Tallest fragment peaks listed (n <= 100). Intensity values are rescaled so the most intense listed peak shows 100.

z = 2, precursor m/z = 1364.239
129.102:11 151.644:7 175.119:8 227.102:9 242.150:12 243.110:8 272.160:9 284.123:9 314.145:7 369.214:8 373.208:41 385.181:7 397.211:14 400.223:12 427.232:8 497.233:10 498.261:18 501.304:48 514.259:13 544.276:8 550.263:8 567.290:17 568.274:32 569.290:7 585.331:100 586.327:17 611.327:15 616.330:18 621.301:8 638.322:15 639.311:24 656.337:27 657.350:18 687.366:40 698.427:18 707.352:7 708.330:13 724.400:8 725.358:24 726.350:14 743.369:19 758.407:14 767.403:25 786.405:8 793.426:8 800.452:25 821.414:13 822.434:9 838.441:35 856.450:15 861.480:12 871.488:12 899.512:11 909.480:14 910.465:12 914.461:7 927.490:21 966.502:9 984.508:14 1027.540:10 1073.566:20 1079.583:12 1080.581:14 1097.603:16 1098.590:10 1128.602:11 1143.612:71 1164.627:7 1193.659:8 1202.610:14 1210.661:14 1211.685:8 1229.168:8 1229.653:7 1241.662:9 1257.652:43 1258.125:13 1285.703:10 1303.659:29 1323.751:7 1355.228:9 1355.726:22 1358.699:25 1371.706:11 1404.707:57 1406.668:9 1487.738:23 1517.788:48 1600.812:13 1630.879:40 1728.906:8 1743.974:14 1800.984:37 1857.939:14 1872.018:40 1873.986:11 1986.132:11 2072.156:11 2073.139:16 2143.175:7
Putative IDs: {"SALQNAASIAGLLLTTEC[Propionamide]VIADKPEK": "90%"}
PTMs: propionamide on C18
Molecular formula: C118H203N31O40S
Calculated mass: 2726.4524 Da
Share of listed intensity explained: 57%
Bond coverage: 21 of 25
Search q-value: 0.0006
Protein: Chaperonin GroEL (groEL, B2UKV8)
Location: 501-526
Organism: Akkermansia muciniphila
Neutral mass: 2726.463 Da
Order taken from the database: S1-L3, P24-K26
Ion assignments: 1404.71 y12; 1517.79 y13; 501.30 y4; 373.21 y3; 1872.02 y17; 687.37 y6; 1630.88 y14; 1800.98 y16; 838.44 b9-H2O; 568.27 b6-NH3; 1303.66 y11; 656.34 b7; 800.45 y7; 639.31 b7-NH3; 725.36 b8-H2O; 1355.73 parent-NH3^2+; 927.49 b10; 1073.57 y9; 743.37 b8; 616.33 y5; 567.29 b6-H2O; 1097.60 b12; 638.32 b7-H2O; 856.45 b9; 1202.61 y10; 984.51 b11; 909.48 b10-H2O; 1743.97 y15; 726.35 b8-NH3; 1080.58 b12-NH3; 514.26 b5; 910.47 b10-NH3; 1079.58 b12-H2O; 400.22 b4; 242.15 internal LQ; 899.51 y8; 129.10 y1-H2O; 2072.16 y19; 497.23 b5-NH3; 1098.59 y21-H2O^2+; 272.16 b3; 227.10 internal PE; 966.50 b11-H2O; 1355.23 parent-H2O^2+; 427.23 internal ALQN; 1193.66 b13-NH3; 243.11 internal QN; 2143.18 y20; 314.15 internal QNA; 1164.63 y22^2+; 1323.75 b14; 385.18 internal QNAA

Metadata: Origin (species): Akkermansia muciniphila ATCC BAA-835. The proteins underwent trypsin digestion. Tandem mass spectra were obtained on Orbitrap Exploris 480 by means of HCD fragmentation.